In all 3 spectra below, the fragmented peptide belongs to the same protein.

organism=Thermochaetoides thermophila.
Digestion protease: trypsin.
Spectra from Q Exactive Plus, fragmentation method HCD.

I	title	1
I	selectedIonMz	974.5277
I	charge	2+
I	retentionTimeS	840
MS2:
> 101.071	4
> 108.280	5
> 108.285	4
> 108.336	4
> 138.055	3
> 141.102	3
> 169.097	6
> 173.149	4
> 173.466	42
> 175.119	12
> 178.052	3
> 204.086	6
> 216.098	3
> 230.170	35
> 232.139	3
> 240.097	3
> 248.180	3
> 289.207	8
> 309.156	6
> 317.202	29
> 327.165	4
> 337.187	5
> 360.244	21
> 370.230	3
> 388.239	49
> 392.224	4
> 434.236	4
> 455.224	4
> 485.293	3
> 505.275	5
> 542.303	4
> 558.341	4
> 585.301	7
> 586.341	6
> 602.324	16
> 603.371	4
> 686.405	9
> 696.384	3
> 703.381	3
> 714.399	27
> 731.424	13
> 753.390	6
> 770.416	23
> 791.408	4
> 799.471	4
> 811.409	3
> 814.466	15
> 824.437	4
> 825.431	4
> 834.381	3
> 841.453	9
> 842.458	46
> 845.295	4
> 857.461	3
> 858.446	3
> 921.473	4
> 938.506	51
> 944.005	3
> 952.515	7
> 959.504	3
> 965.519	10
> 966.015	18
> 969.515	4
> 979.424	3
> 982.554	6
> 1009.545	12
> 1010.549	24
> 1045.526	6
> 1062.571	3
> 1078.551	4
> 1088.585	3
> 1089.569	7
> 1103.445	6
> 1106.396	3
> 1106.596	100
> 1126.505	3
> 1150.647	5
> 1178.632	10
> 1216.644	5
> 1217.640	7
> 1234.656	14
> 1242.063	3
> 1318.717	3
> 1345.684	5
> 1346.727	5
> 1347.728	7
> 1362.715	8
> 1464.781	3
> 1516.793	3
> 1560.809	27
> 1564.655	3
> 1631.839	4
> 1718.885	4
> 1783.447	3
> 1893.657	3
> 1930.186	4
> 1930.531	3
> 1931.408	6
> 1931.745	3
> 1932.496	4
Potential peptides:
1) [TMT6plex]-SAPTQQPAPAPAPATTGR - 99%
Ions assigned:
1106.60: y12
938.51: y10
388.24: b2
842.46: b6
230.17: whole tag
317.20: b1
1560.81: y16
714.40: b5
1010.55: b8
770.42: y8
360.24: a2
966.02: parent-NH3^2+
602.32: y6
814.47: a6
1234.66: y13
1009.55: y11
175.12: y1
1178.63: b10
965.52: parent-H2O^2+
686.41: a5
841.45: y9
289.21: a1
1362.72: y14
1217.64: y13-H2O 13C
1347.73: b12 13C
585.30: y6-NH3
586.34: b4
982.55: a8
753.39: y8-NH3
169.10: internal-AP
309.16: internal-PTQ-H2O
337.19: internal-PAPA
1346.73: b12
1216.64: y13-H2O
1150.65: a10
505.28: y5
1345.68: y14-NH3
825.43: b6-NH3
921.47: y10-NH3
1631.84: y17
327.17: internal-PTQ
558.34: a4
434.24: y4
101.07: Q immonium
455.22: internal-PTQQ
232.14: y2
370.23: b2-H2O
1088.59: y12-H2O
485.29: b3
141.10: internal-AP-CO
696.38: b5-H2O

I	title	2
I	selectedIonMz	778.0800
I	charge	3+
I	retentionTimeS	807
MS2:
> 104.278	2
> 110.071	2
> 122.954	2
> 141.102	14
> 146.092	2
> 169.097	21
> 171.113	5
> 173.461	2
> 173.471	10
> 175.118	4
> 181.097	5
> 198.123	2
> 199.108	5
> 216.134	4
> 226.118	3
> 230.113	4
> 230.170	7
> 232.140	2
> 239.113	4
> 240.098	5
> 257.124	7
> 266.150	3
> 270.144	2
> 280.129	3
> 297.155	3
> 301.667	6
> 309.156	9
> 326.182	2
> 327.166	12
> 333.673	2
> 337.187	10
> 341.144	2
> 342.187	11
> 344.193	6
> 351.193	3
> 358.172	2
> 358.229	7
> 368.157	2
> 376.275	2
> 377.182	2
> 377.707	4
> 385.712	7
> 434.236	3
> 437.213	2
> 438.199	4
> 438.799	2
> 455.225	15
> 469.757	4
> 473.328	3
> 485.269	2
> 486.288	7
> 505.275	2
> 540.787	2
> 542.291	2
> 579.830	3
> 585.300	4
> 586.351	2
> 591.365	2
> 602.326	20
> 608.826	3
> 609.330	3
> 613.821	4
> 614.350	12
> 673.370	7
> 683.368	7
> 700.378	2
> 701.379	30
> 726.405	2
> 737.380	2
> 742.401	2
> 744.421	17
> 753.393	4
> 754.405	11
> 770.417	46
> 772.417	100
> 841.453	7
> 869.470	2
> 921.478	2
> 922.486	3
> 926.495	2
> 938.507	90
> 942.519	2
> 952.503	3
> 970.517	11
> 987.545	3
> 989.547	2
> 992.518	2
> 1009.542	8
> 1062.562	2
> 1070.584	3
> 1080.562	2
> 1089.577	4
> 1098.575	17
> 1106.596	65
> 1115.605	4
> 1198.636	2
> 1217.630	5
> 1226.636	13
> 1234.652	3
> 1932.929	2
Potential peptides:
1) [TMT6plex]-QQQSAPTQQPAPAPAPATTGR - 99%
Ions assigned:
772.42: b5
938.51: y10
1106.60: y12
770.42: y8
701.38: b4
169.10: internal-AP
602.33: y6
1098.58: b8
744.42: a5
455.23: internal-PTQQ
141.10: internal-AP-CO
1226.64: b9
327.17: internal-PTQ
614.35: b3
970.52: b7
754.41: b5-H2O
337.19: y7^2+
309.16: internal-PTQ-H2O
1009.54: y11
230.17: whole tag
257.12: internal-QQ
683.37: b4-H2O
841.45: y9
385.71: y8^2+
486.29: b2
358.23: b1
301.67: y6^2+
199.11: internal-PT
181.10: internal-PT-H2O
171.11: internal-PT-CO
1217.63: y13-NH3
753.39: y8-NH3
469.76: y10^2+
585.30: y6-NH3
175.12: y1
1089.58: y12-NH3
230.11: internal-TQ
434.24: y4
297.16: internal-QPA
1070.58: a8
266.15: internal-PAP
226.12: internal-QP
1234.65: y13
952.50: b7-H2O
609.33: y13-H2O^2+ 13C
608.83: y13-H2O^2+
358.17: internal-TQQ
1080.56: b8-H2O
1198.64: a9
921.48: y10-NH3
942.52: a7
586.35: a3
505.28: y5
992.52: y11-NH3
232.14: y2
270.14: internal-APT
198.12: internal-QP-CO
869.47: b6

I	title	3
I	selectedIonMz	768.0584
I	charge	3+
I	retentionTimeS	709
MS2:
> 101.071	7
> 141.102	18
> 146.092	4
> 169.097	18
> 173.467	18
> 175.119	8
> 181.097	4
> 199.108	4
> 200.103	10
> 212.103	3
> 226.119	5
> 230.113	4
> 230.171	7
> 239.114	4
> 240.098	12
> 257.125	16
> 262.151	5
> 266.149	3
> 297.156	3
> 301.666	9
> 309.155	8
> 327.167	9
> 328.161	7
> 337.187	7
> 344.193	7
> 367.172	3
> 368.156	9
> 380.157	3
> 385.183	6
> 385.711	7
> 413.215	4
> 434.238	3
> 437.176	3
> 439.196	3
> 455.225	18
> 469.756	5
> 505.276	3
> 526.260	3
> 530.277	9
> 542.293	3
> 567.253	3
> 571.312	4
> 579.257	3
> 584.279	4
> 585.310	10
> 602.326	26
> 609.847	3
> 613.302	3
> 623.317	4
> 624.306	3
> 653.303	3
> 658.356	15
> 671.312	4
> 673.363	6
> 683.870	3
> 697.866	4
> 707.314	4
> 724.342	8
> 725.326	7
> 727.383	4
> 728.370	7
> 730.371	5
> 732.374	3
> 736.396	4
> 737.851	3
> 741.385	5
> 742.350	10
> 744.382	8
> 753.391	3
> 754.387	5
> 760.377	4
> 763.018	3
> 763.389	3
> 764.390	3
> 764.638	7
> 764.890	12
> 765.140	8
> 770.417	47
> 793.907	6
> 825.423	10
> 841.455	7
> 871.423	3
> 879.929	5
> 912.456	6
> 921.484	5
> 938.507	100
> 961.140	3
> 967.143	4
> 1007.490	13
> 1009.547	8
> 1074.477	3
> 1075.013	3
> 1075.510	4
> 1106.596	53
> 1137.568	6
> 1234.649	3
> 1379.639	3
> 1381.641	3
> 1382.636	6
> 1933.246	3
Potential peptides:
1) AQQQQSAPTQQPAPAPAPATTGR - 99%
Ions assigned:
938.51: y10
1106.60: y12
770.42: y8
602.33: y6
455.23: internal-PTQQ
169.10: internal-AP
141.10: internal-AP-CO
257.13: internal-QQ
200.10: b2
742.35: b7
301.67: y6^2+
327.17: internal-PTQ
309.16: internal-PTQ-H2O
1009.55: y11
724.34: b7-H2O
744.38: y22^3+
175.12: y1
101.07: Q immonium
337.19: y7^2+
841.46: y9
328.16: b3
725.33: b7-NH3
385.71: y8^2+
673.36: y7
385.18: internal-QQQ
921.48: y10-NH3
469.76: y10^2+
226.12: internal-QP
584.28: b5
671.31: b6
623.32: internal-PTQQPA
199.11: internal-PT
230.11: internal-TQ
181.10: internal-PT-H2O
434.24: y4
753.39: y8-NH3
266.15: internal-PAP
212.10: internal-TQ-H2O
297.16: internal-QPA
439.20: b4-NH3
1234.65: y13
505.28: y5
653.30: b6-H2O
567.25: b5-NH3

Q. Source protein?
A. SANT SWI3, ADA2, N-coR and TFIIIB'' DNA-binding domain-containing protein (CTHT_0072500, G0SFX6, Chaetomium thermophilum).

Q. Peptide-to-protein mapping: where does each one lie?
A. AQQQQSAPTQQPAPAPAPATTGR (164-186), QQQSAPTQQPAPAPAPATTGR (166-186), SAPTQQPAPAPAPATTGR (169-186).

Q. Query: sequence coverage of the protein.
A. 5% of the protein: 23 of 452 residues.